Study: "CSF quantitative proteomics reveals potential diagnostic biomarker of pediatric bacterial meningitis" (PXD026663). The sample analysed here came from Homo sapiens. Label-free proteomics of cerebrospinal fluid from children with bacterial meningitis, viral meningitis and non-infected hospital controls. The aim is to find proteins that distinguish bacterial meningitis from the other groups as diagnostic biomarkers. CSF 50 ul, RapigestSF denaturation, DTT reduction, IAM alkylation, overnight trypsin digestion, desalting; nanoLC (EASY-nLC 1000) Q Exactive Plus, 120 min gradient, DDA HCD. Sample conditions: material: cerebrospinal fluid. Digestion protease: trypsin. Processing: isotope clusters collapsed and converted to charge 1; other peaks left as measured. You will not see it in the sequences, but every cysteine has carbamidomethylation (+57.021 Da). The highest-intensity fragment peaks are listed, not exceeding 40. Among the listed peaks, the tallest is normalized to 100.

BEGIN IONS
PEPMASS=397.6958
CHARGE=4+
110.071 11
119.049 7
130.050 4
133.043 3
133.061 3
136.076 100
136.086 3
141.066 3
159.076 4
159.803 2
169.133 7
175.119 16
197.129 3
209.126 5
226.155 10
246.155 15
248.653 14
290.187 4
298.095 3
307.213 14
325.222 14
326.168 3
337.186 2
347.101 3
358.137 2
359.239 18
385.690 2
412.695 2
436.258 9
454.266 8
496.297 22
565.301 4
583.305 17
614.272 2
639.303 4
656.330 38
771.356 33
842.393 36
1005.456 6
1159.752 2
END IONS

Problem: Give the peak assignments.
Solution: {"110.071": "imm H", "133.043": "imm C(cam)", "136.076": "imm Y", "169.133": "internal PV-CO", "175.119": "y1", "197.129": "internal PV", "209.126": "b2-NH3", "226.155": "b2", "246.155": "y2", "248.653": "y4++", "298.095": "internal CH", "307.213": "b3-H2O", "325.222": "b3", "326.168": "internal PVE", "347.101": "internal AN(deam)C", "359.239": "y3", "436.258": "b4-H2O", "454.266": "b4", "496.297": "y4", "565.301": "b5-H2O", "583.305": "b5", "639.303": "y5-NH3", "656.330": "y5", "771.356": "y6", "842.393": "y7", "1005.456": "y8"}

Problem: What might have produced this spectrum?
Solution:
  KPVEEYAN(deam)CHLAR | very strong

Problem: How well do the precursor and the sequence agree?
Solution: Calc. m/z 397.6951, error +1.9 ppm.

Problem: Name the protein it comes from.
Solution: Serotransferrin (TF, P02787), residues 588 to 600.